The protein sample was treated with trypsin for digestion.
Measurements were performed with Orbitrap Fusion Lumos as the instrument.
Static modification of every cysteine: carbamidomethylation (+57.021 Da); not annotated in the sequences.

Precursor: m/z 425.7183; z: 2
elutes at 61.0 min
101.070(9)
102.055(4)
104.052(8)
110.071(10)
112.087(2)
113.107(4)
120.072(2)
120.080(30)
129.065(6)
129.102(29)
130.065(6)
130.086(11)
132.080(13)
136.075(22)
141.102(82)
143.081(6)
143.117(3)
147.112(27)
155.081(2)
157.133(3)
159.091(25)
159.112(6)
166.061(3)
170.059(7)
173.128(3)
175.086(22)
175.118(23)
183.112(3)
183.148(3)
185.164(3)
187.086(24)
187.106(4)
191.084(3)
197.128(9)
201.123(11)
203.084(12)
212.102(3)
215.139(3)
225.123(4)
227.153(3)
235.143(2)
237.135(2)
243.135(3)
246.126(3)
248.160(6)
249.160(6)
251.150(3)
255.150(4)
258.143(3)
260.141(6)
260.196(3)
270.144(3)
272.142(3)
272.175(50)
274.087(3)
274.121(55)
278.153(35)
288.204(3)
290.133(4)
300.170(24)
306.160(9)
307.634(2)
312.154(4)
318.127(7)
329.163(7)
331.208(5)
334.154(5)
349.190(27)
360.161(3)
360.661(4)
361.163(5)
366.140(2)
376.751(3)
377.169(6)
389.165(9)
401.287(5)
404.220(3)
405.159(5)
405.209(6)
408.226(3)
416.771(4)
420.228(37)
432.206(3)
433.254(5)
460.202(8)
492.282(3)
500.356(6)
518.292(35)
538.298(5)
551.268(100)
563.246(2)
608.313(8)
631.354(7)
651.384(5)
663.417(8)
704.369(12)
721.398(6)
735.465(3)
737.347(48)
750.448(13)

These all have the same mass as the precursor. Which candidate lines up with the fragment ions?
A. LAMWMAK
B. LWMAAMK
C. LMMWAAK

Answer: B
Matched b and y fragment ions: 3 for A, 7 for B and 2 for C.

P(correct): 0.99
Peak annotations:
104.052,M immonium
129.102,y1-H2O
130.086,y1-NH3
147.112,y1
159.091,W immonium
260.141,y2-H2O
272.175,a2
274.121,int. MAA
278.153,y2
300.170,b2
349.190,y3
360.661,y6-NH3(2+)
389.165,int. WMA
405.159,int. MAAM
420.228,y4
460.202,int. WMAA
551.268,y5
737.347,y6